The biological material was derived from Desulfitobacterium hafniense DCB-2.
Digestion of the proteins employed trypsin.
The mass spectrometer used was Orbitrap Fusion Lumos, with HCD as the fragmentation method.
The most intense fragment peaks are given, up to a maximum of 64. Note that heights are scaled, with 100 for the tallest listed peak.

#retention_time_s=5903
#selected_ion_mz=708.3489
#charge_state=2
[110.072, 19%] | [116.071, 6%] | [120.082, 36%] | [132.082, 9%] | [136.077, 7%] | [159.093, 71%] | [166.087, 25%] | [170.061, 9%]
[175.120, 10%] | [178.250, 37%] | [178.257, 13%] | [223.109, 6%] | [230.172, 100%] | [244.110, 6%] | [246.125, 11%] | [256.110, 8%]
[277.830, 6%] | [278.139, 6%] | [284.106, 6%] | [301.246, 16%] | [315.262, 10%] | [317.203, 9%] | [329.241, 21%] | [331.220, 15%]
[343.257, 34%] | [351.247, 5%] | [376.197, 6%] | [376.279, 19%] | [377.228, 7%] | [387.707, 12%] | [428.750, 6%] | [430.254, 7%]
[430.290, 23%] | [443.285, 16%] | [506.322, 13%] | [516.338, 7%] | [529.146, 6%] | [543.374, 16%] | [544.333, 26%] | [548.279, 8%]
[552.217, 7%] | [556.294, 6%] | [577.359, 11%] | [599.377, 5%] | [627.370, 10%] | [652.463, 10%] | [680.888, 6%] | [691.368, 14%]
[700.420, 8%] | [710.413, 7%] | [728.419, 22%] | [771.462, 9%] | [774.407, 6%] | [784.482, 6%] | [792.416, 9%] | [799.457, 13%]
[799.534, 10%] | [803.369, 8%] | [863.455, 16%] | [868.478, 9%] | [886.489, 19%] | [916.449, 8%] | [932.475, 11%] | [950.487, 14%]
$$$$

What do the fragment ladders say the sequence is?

The precursor ion (m/z 708.3489, charge 2+) has a neutral mass of 1414.683 Da.

b-ion ladder, read starting at the N-terminus, from a single proton (1.007):
b1 329.241: +328.234 = V with the terminal +229.16
b2 443.285: +114.044 = N
b3 544.333: +101.048 = T
b4 691.368: +147.035 = M(+15.99)
b5 792.416: +101.048 = T
b6 863.455: +71.039 = A
b7 950.487: +87.032 = S
MH+ - H2O - last b ion: 447.19 = an unresolved gap

Together the steps give [+229.1629]-VNTM[+15.9949]TAS(447.19 Da), with each open stretch written as its mass.

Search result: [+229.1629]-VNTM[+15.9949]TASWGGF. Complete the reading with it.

- WGGF: calculated 447.191, observed 447.19
The peptide's calculated mass is 1414.675 Da.

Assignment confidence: 0.99
Peak identities:
120.082,imm F
159.093,imm W
166.087,y1
223.109,y2
230.172,intact tag
301.246,a1
329.241,b1
443.285,b2
516.338,a3
544.333,b3
627.370,b4-CH4SO
691.368,b4
728.419,b5-CH4SO
774.407,b5-H2O
792.416,b5
799.457,b6-CH4SO
863.455,b6
886.489,b7-CH4SO
932.475,b7-H2O
950.487,b7